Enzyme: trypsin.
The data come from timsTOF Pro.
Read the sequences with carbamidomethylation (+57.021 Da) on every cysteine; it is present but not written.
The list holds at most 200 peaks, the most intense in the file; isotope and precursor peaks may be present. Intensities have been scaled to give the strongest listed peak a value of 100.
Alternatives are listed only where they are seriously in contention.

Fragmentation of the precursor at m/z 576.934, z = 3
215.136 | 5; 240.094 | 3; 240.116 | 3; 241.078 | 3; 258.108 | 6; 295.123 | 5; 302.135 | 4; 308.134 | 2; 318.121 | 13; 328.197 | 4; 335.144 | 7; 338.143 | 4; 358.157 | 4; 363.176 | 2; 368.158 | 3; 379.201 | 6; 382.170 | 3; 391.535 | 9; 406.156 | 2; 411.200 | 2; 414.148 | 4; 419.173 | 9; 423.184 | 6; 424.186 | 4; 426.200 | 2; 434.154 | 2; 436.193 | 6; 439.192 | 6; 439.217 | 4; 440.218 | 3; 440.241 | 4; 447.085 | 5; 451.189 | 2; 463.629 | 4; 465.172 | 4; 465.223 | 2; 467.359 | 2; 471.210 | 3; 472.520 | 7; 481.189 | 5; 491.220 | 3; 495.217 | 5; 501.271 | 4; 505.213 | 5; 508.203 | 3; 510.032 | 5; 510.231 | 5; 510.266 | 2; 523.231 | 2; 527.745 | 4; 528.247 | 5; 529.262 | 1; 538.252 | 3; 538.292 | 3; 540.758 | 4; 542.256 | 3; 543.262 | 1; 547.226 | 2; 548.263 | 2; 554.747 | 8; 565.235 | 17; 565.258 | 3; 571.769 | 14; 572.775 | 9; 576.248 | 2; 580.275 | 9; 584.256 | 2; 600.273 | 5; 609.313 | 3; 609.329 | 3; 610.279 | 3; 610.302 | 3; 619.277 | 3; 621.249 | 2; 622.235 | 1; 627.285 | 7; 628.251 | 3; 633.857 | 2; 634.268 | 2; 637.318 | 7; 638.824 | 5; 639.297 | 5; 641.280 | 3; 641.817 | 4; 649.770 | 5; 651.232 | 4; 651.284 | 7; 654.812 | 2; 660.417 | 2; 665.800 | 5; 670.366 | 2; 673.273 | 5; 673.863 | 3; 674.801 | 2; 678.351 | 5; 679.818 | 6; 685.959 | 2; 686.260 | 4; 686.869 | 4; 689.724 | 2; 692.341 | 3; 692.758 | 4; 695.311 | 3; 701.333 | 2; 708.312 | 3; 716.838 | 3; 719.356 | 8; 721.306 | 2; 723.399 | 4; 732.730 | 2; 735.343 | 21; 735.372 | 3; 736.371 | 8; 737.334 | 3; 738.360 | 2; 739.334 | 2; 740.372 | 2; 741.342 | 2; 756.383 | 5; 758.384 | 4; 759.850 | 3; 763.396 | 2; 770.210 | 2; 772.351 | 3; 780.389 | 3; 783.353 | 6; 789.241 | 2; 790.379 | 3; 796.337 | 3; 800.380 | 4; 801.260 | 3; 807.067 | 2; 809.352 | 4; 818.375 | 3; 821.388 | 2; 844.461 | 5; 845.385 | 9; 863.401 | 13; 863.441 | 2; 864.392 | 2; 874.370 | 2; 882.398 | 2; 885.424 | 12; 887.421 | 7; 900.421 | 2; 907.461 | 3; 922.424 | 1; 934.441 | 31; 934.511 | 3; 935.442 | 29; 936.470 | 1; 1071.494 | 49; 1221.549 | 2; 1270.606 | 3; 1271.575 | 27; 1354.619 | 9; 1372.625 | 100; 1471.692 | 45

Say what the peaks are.
* 335.144 = y2+
* 436.193 = y3+
* 565.235 = y4+
* 735.343 = y6+
* 863.401 = y7+
* 934.441 = y8+
* 1071.494 = y9+
* 571.769 = y10++
* 1271.575 = y11+
* 1372.625 = y12+
* 1471.692 = y13+
* 800.380 = y14++
* 258.108 = b2+
* 318.121 = y2-NH3+
* 419.173 = y3-NH3+
* 547.226 = y4-H2O+
* 845.385 = y7-H2O+
* 527.745 = y9-NH3++
* 627.285 = y11-H2O++
* 1354.619 = y12-H2O+
* 240.094 = b2-H2O+
* 241.078 = b2-NH3+
* 641.280 = b6-NH3+
* 302.135 = internal TEA
* 338.143 = internal EAH
* 439.192 = internal TEAH
* 528.247 = y9-NH3++ M+1
* 935.442 = y8+ M+1

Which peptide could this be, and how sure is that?
EQVTEAHAQGLETCR
Chance of being right: 99%
Competing matches: none found